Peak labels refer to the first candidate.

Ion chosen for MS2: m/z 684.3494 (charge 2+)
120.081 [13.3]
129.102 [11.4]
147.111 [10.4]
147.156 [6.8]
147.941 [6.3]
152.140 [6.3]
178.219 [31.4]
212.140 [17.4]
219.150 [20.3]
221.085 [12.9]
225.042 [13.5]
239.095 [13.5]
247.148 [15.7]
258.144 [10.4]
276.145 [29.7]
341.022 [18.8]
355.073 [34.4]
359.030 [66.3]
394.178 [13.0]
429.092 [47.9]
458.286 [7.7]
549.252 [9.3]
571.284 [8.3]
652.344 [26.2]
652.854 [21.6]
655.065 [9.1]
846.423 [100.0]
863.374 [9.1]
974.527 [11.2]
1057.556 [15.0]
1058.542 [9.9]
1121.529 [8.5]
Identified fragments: 147.111 [y(1) +K]; 549.252 [y(5)]; 846.423 [y(8) +PSL]; 974.527 [y(9) +K]; 1121.529 [y(10) +M(+15.99)]; 247.148 [b(2) +FV]; 394.178 [b(3) +M(+15.99)]; 129.102 [y(1)-H2O]; 258.144 [y(2)-H2O]; 1057.556 [y(10)-CH4SO]; 219.150 [a(2)]; 652.344 [p-CH4SO++]; 120.081 [F immonium]
Candidate peptides:
  FVM(+15.99)KPSLSADEK	90%
Calculated monoisotopic mass: 1366.6803 Da
Precursor error: +2.9 ppm
Matched intensity: 42%
Backbone bonds with an ion: 5 of 11

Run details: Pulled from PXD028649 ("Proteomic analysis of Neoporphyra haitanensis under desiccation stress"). This sample is of Pyropia haitanensis origin. Recorded for this sample: material: thalli; treatment: hydrated (control). The digesting enzyme was trypsin. The instrument in this experiment was Orbitrap Fusion Lumos; ions were fragmented by HCD.